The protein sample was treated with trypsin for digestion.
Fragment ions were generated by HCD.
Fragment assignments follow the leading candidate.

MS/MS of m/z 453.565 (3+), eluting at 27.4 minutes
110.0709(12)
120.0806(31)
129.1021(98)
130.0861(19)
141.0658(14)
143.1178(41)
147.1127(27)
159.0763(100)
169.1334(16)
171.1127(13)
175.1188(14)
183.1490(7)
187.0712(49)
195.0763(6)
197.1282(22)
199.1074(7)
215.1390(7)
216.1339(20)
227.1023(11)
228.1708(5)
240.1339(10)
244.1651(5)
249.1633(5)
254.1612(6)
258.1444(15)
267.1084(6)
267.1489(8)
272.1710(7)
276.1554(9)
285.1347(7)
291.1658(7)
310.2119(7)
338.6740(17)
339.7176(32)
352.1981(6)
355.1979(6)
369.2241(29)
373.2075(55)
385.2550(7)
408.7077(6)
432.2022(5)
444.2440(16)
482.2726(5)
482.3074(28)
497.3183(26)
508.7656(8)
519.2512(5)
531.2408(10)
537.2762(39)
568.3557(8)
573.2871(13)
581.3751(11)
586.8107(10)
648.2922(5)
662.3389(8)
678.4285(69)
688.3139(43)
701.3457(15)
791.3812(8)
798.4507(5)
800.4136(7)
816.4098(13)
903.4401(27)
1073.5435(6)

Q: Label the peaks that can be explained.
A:
147.1127	y1 +K
276.1554	y2 +E
373.2075	y3 +P
444.2440	y4 +A
573.2871	y5 +E
688.3139	y6 +D
816.4098	y7 +K
408.7077	y7^2+
903.4401	y8 +S
508.7656	y9^2+ +L
1073.5435	y10 +G
537.2762	y10^2+
586.8107	y11^2+ +V
187.0712	b2 +DA
129.1021	y1-H2O
130.0861	y1-NH3
355.1979	y3-H2O
159.0763	a2
258.1444	a3

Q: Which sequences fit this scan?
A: DAVGLSKDEAPEK
Confidence: 0.99

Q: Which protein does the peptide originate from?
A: Glutamate-rich protein 3 (ERICH3, Q5RHP9), residues 866 to 878.